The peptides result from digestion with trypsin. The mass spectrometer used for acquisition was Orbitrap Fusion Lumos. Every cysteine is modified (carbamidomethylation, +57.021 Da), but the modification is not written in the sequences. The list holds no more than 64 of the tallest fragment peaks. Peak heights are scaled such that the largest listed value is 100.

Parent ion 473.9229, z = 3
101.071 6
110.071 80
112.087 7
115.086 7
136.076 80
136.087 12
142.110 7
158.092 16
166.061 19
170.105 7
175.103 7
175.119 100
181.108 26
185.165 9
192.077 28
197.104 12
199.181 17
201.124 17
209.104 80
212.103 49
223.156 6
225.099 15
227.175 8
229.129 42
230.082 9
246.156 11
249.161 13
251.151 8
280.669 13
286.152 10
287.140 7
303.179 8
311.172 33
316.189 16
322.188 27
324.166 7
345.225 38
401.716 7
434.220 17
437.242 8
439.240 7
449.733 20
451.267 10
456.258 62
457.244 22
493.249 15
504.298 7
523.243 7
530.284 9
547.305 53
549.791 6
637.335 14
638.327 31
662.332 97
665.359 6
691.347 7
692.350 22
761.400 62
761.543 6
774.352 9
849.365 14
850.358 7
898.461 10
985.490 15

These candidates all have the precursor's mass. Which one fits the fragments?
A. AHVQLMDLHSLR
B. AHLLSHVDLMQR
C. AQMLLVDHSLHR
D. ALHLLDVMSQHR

B: AHLLSHVDLMQR. Match counts for b and y ions: 2 for A, 13 for B, 1 for C and 5 for D.

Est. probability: 0.99
Labelled peaks:
- 175.119: y1 +R
- 303.179: y2 +Q
- 434.220: y3 +M
- 547.305: y4 +L
- 662.332: y5 +D
- 761.400: y6 +V
- 898.461: y7 +H
- 449.733: y7++
- 985.490: y8 +S
- 493.249: y8++
- 549.791: y9++ +L
- 209.104: b2 +AH
- 322.188: b3 +L
- 158.092: y1-NH3
- 286.152: y2-NH3
- 504.298: b5-H2O
- 181.108: a2
- 197.104: int(SH-CO)
- 199.181: int(LL-CO)
- 201.124: int(LS)
- 223.156: int(HL-CO)
- 225.099: int(SH)
- 227.175: int(LL)
- 251.151: int(HL)
- 324.166: int(SHV)
- 451.267: int(HLLS)
- 101.071: Imm-Q
- 110.071: Imm-H
- 112.087: Imm-R-NH3